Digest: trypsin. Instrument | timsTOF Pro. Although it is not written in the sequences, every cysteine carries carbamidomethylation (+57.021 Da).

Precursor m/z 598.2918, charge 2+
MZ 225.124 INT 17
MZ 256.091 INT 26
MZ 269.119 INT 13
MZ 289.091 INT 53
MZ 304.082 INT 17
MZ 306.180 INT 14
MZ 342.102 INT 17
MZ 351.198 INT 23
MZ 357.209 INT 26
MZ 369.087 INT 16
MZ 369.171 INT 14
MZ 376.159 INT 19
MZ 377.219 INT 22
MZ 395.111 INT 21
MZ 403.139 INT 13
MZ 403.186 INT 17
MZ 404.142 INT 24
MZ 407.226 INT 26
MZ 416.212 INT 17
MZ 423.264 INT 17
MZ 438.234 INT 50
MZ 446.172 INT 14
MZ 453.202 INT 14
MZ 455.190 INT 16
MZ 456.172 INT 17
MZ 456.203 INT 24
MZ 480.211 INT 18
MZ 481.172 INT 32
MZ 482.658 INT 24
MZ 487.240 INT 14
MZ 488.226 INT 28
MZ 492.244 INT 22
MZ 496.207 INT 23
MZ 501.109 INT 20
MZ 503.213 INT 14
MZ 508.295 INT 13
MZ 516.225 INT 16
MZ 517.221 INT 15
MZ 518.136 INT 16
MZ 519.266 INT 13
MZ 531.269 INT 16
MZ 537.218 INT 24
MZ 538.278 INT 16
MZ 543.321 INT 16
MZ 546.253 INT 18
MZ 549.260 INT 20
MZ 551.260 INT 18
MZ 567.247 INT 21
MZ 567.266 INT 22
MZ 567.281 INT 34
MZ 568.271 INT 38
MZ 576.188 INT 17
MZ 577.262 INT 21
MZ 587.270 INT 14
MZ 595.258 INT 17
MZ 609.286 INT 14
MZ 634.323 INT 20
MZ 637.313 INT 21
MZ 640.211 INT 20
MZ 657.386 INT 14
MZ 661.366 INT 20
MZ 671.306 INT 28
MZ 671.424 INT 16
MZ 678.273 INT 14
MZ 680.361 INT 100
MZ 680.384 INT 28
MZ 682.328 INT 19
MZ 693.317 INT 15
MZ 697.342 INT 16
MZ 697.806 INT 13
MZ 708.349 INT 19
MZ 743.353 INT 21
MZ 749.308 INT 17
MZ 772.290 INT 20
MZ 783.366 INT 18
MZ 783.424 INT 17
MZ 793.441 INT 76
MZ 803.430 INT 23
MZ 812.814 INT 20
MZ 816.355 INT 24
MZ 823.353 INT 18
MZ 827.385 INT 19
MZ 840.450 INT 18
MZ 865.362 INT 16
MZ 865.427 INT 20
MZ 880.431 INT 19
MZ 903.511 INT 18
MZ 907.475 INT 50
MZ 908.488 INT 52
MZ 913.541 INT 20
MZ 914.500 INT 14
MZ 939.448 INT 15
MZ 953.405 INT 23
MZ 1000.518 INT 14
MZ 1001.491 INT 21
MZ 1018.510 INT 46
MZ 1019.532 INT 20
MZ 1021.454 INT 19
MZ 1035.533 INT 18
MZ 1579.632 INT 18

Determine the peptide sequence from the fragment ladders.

With m/z 598.2918 and charge 2+, the precursor has a neutral mass of 1194.569 Da.

For the y series, read from the C-terminus and start from water plus a proton (19.018):
y? 351.198: +332.180 = a gap (residues unknown)
y? 438.234: +87.036 = S
y? 567.281: +129.047 = E
y? 680.361: +113.080 = L/I
y? 793.441: +113.080 = L/I
y? 907.475: +114.034 = N
y? 1035.533: +128.058 = Q
From the final y ion to the full peptide (MH+): 160.04 = C(+57.02)

From a start of one proton (1.007), the b ions read from the N-terminal end:
b? 403.139: +402.132 = a gap (residues unknown)
b? 516.225: +113.086 = L/I

Putting the steps together: CQNLLES[gap 332.180]. This is not a full sequence. I and L are not distinguished.

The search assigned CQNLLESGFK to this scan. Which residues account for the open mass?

332.180 = GFK (calculated 332.185)
The peptide's calculated mass is 1194.570 Da.

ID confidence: 0.99
Explained peaks:
680.361	y6
793.441	y7
907.475	y8
438.234	y4
1018.510	y9-NH3
567.281	y5
488.226	a4
351.198	y3
549.260	y5-H2O
827.385	b7-H2O
1035.533	y9
516.225	b4
403.139	b3